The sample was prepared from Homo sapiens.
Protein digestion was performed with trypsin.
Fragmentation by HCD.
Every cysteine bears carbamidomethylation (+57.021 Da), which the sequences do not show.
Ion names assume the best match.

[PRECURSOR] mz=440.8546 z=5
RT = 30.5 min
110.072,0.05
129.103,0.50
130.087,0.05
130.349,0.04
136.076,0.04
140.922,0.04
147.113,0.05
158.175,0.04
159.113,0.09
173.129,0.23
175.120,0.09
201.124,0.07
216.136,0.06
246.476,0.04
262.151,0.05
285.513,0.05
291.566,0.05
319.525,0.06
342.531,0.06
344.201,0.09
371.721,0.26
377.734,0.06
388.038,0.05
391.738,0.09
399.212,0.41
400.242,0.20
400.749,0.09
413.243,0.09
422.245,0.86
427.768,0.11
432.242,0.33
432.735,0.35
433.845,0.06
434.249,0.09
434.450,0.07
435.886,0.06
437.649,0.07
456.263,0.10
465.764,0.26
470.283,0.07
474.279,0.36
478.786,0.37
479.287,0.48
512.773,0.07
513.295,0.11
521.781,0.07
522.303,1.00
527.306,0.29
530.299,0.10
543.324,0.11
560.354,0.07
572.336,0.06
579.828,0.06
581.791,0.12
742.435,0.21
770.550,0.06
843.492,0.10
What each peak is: 175.120 y1; 262.151 y2; 399.212 y3; 527.306 y4; 742.435 y6; 371.721 y6 2+; 843.492 y7; 422.245 y7 2+; 478.786 y8 2+; 319.525 y8 3+; 522.303 y9 2+; 543.324 b5; 400.242 b7 2+; 465.764 b8 2+; 413.243 y7-H2O 2+; 513.295 y9-H2O 2+; 159.113 a2; 173.129 int. TV-CO; 201.124 int. TV; 216.136 int. SK; 110.072 imm. H
Interpretation: SVRTVKQMQVSLTSKKHSR [99%]
PTMs: none
Precursor mass error: +4.4 ppm
Intensity explained: 55%
Bond coverage: 11 of 18
Source protein: Proteinase-activated receptor 2 (F2RL1, P55085)
Residues: 363-381
Observed mass: 2199.237 Da